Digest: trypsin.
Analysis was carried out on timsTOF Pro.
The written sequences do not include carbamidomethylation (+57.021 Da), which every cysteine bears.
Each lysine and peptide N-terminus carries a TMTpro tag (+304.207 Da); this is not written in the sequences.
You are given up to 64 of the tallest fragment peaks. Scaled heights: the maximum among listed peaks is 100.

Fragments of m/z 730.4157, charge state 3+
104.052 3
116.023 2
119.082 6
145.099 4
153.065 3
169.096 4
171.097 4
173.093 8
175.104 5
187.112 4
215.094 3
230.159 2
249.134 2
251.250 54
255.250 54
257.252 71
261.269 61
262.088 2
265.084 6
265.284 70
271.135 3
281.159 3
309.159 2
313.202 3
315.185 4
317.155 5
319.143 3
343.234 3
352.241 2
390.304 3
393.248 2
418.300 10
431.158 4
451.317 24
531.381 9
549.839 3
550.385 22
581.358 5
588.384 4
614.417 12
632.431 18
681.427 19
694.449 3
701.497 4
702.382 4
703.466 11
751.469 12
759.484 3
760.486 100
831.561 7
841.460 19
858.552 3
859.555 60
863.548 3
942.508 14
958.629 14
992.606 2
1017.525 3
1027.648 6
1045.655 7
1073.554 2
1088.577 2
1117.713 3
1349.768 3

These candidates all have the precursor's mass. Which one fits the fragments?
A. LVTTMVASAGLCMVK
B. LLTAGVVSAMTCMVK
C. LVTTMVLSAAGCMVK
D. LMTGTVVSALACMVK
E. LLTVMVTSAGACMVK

B = LLTAGVVSAMTCMVK.

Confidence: near certain, 99%
Explained peaks:
ion	m/z
y1	451.317
y2	550.385
y3	681.427
y4	841.460
y5	942.508
y6	1073.554
b1	418.300
b2	531.381
b3	632.431
b4	703.466
b5	760.486
b6	859.555
b7	958.629
b8	1045.655
b3-18	614.417
b8-18	1027.648
a1	390.304
a6	831.561
internal TA	173.093
immonium M	104.052